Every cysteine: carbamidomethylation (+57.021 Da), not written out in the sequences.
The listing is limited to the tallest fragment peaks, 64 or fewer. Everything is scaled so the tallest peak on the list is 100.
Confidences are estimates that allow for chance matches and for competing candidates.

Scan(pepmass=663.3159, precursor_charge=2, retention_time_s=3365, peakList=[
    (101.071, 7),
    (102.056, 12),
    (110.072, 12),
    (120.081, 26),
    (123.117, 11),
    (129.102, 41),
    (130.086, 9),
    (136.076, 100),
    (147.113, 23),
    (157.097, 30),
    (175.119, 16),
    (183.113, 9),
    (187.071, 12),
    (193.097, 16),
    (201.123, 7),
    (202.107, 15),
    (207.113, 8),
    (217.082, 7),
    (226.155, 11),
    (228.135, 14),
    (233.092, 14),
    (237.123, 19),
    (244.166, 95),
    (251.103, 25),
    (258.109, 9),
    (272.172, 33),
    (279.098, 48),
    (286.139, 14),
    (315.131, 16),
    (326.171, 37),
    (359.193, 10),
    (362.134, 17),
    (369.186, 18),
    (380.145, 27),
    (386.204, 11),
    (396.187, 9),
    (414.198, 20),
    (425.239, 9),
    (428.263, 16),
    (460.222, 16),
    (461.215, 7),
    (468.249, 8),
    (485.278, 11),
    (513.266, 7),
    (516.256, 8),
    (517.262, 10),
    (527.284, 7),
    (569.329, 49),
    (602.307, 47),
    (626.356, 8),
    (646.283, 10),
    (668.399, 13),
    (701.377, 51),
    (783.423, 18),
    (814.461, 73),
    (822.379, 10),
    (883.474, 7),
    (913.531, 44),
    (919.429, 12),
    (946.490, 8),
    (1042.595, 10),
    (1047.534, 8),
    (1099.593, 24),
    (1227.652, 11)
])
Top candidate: YDTYDVPIDPK - 99%
Modifications: none
Formula: C61H88N12O21
Mass error: -1.1 ppm
Explained intensity: 42%
Bonds covered: 8 of 10
Neutral mass: 1324.617 Da
Stretches of unproven order: Y1-D2, P7-I8
Peaks accounted for: 129.102 y1-H2O+, 130.086 y1-NH3+, 136.076 immonium Y, 147.113 y1+, 226.155 y2-H2O+, 244.166 y2+, 251.103 a2+, 279.098 b2+, 326.171 int(PID), 359.193 y3+, 362.134 b3-H2O+, 380.145 b3+, 425.239 int(DVPI), 569.329 y5+, 668.399 y6+, 783.423 y7+, 946.490 y8+, 1047.534 y9+

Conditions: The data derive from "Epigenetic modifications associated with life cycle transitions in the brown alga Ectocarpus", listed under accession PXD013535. Origin (species): Ectocarpus siliculosus. Recorded for this sample: strain: Ec32; material: histones from isolated nuclei; extract: acid-extracted histones, SDS-PAGE gel band, protease digest. The peptides result from digestion with trypsin. Instrument and fragmentation method: Q Exactive HF-X, HCD.